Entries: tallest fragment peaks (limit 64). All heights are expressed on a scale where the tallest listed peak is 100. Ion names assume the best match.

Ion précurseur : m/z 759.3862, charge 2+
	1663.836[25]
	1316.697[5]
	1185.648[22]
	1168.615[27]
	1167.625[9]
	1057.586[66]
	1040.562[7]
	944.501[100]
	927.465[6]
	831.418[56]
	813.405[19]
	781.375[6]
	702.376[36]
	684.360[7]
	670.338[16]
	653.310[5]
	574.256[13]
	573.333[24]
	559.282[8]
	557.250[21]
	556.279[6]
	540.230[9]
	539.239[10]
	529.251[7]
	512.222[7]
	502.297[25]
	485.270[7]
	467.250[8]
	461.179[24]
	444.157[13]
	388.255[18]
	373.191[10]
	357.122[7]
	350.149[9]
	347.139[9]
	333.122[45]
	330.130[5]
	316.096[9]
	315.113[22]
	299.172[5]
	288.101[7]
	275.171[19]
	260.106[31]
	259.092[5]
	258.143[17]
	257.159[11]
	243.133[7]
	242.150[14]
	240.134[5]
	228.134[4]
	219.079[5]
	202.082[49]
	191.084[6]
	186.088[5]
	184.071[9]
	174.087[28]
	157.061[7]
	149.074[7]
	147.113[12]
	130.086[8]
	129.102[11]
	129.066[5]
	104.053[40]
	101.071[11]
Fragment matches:
147.113: y1 +K
275.171: y2 +Q
388.255: y3 +L
502.297: y4 +N
573.333: y5 +A
702.376: y6 +E
831.418: y7 +E
944.501: y8 +L
1057.586: y9 +L
1185.648: y10 +Q
202.082: b2 +NS
333.122: b3 +M
461.179: b4 +Q
129.102: y1-H2O
130.086: y1-NH3
257.159: y2-H2O
258.143: y2-NH3
485.270: y4-NH3
684.360: y6-H2O
813.405: y7-H2O
1040.562: y9-NH3
1167.625: y10-H2O
1168.615: y10-NH3
184.071: b2-H2O
315.113: b3-H2O
316.096: b3-NH3
444.157: b4-NH3
174.087: a2
186.088: int. AN
191.084: int. SM-CO
219.079: int. SM
228.134: int. NL
242.150: int. QL
243.133: int. LE
259.092: int. EE
260.106: int. MQ
299.172: int. ANL
330.130: int. EEA
347.139: int. SMQ
373.191: int. MQL
101.071: Imm-Q
104.053: Imm-M
Top candidate: NSMQLLEEANLQK
Est. probability: 99%
Next best: none found
Modifications: none | Error: +1.5 ppm | Intensity explained: 81% | Bonds covered: 11 of 12 | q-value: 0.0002 | Residues the ladder does not order: N1-S2

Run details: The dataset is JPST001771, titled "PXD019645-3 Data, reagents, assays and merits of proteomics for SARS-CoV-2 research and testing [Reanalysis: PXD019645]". Protease used: trypsin. Acquisition instrument: Orbitrap Fusion Lumos.